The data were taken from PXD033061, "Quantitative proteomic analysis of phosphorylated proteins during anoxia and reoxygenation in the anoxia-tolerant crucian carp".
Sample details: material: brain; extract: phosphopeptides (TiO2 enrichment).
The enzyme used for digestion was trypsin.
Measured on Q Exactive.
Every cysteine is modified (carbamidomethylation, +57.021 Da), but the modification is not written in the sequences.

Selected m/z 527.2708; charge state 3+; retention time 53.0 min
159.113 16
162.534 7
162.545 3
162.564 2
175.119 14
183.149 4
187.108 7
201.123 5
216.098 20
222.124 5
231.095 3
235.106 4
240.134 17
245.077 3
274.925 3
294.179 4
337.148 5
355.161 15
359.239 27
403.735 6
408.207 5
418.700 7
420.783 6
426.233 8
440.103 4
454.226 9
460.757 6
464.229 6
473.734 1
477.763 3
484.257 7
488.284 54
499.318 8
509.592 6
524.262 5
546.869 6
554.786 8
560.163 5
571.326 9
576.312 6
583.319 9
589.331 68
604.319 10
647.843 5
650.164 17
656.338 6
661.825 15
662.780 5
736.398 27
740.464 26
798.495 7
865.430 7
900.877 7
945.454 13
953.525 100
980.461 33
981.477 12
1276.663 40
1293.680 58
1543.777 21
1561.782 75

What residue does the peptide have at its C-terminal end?
Arginine (R)

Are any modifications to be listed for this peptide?
Modifications to report: none.

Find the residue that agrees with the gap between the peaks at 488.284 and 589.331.
The gap amounts to 101.047; the matching residue is threonine (T) at residue mass 101.048.

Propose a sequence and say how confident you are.
1) EKDVKDEFTEALR: 99%

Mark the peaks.
175.119 [y1], 359.239 [y3], 488.284 [y4], 589.331 [y5], 736.398 [y6], 980.461 [y8], 554.786 [y9^2], 604.319 [y10^2], 661.825 [y11^2], 484.257 [y12^3], 571.326 [y5-H2O], 240.134 [b2-H2O], 355.161 [b3-H2O], 454.226 [b4-H2O]